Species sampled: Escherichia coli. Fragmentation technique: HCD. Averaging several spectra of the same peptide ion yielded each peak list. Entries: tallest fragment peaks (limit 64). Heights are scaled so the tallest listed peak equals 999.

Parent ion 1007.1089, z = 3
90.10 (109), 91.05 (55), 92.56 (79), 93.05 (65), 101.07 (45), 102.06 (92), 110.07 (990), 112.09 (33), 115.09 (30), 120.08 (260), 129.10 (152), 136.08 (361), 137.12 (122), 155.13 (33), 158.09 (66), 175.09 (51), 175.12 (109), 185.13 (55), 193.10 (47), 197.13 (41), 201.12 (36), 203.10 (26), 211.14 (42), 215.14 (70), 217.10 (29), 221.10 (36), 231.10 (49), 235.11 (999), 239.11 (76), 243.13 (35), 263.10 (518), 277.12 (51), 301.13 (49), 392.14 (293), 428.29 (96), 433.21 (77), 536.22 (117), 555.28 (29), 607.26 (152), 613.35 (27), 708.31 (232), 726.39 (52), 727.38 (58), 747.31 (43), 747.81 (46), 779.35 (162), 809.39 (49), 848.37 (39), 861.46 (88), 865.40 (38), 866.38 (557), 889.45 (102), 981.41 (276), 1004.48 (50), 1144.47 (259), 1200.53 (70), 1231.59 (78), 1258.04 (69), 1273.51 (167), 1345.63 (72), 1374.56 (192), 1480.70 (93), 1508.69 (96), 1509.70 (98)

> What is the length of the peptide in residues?
The peptide is 28 residues long.

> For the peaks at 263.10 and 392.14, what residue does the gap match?
That is a gap of 129.04, so it matches glutamate (E) (residue mass 129.04).

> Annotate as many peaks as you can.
{"175.12": "y1 +R", "433.21": "y5", "536.22": "y6 +C", "607.26": "y7 +A", "708.31": "y8 +T", "779.35": "y9 +A", "866.38": "y10 +S", "981.41": "y11 +D", "1144.47": "y12 +Y", "1273.51": "y13 +E", "1374.56": "y14 +T", "1200.53": "y23(2+)", "1258.04": "y24(2+) +N(+0.98)", "263.10": "b2 +DF", "392.14": "b3 +E", "1231.59": "b11", "1345.63": "b12 +N", "1508.69": "b13 +Y", "158.09": "y1-17", "848.37": "y10-18", "747.31": "y15-18(2+)", "865.40": "b15-17(2+)", "235.11": "a2", "1480.70": "a13", "203.10": "internal-TE-28", "215.14": "internal-EL-28", "221.10": "internal-HT-18", "231.10": "internal-TE", "239.11": "internal-HT", "243.13": "internal-EL", "277.12": "internal-FE", "301.13": "internal-YH", "102.06": "imm. E", "110.07": "imm. H", "112.09": "imm. R-17", "120.08": "imm. F", "136.08": "imm. Y", "747.81": "y15-18(2+) isotope", "1509.70": "b13 isotope"}

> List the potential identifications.
#1 DFELN(+0.98)GGIRLDNYHTEYDSATACGGSGR | 99%

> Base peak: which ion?
The signal at m/z 235.11 corresponds to a2, namely the first 2 residues (DF), charge 1+, minus CO.

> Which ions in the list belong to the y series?
y1, y5, y6, y7, y8, y9, y10, y11, y12, y13, y14, y23 and y24.

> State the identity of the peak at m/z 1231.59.
Identity of m/z 1231.59: b11 - the first 11 residues (DFELNGGIRLD), charge 1+.

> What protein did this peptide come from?
Catecholate siderophore receptor Fiu (fiu, P75780), residues 459 to 486.